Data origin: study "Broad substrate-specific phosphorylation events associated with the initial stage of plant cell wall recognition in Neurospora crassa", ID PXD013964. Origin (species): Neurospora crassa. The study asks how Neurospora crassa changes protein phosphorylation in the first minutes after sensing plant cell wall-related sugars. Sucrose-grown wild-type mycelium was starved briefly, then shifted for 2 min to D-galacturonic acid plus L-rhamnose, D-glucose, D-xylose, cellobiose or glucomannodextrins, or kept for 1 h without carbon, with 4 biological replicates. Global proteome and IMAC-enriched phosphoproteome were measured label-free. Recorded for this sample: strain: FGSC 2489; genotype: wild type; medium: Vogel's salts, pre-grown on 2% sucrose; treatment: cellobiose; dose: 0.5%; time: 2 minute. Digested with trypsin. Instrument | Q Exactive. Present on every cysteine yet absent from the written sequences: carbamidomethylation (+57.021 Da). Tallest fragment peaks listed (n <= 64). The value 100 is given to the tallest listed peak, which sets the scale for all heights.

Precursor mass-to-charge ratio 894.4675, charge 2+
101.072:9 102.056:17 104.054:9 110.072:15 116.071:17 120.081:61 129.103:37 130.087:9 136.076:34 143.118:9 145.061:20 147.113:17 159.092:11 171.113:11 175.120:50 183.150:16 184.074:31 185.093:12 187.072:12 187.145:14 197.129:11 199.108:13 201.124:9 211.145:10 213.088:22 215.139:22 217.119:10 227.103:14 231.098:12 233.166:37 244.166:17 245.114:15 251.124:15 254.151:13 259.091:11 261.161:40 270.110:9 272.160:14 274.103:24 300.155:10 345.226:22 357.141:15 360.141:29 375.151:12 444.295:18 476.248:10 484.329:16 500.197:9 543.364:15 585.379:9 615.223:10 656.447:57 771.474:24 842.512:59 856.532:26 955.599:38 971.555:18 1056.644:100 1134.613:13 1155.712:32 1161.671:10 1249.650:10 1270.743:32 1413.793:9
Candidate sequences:
1. SGETE(me)DVTIADIVVGIR | 0.90
Modifications: methylation on E5
Chemical formula: C76H130N20O29
Explained intensity: 58%
Bond coverage: 14 of 16
Precursor neutral mass: 1786.920 Da
Marked peaks:
101.072 9 unknown
102.056 17 imm(E)
104.054 9 unknown
110.072 15 unknown
116.071 17 unknown
120.081 61 unknown
129.103 37 unknown
130.087 9 unknown
136.076 34 unknown
143.118 9 internal GI-CO
145.061 20 b2
147.113 17 unknown
159.092 11 unknown
171.113 11 internal GI
175.120 50 y1
183.150 16 unknown
184.074 31 unknown
185.093 12 unknown
187.072 12 internal GE
187.145 14 internal TI-CO
197.129 11 internal TI-H2O
199.108 13 unknown
201.124 9 internal VT
211.145 10 unknown
213.088 22 internal ET-H2O
215.139 22 internal TI
217.119 10 internal TE(me)-CO
227.103 14 internal TE(me)-H2O
231.098 12 internal ET
233.166 37 unknown
244.166 17 unknown
245.114 15 internal TE(me)
251.124 15 unknown
254.151 13 unknown
259.091 11 internal E(me)D
261.161 40 unknown
270.110 9 unknown
272.160 14 unknown
274.103 24 b3
300.155 10 internal IAD
345.226 22 y3
357.141 15 b4-H2O
360.141 29 internal TE(me)D
375.151 12 b4
444.295 18 y4
476.248 10 unknown
484.329 16 unknown
500.197 9 b5-H2O
543.364 15 y5
585.379 9 unknown
615.223 10 b6-H2O
656.447 57 y6
771.474 24 y7
842.512 59 y8
856.532 26 unknown
955.599 38 y9
971.555 18 unknown
1056.644 100 y10
1134.613 13 unknown
1155.712 32 y11
1161.671 10 unknown
1249.650 10 unknown
1270.743 32 y12
1413.793 9 y13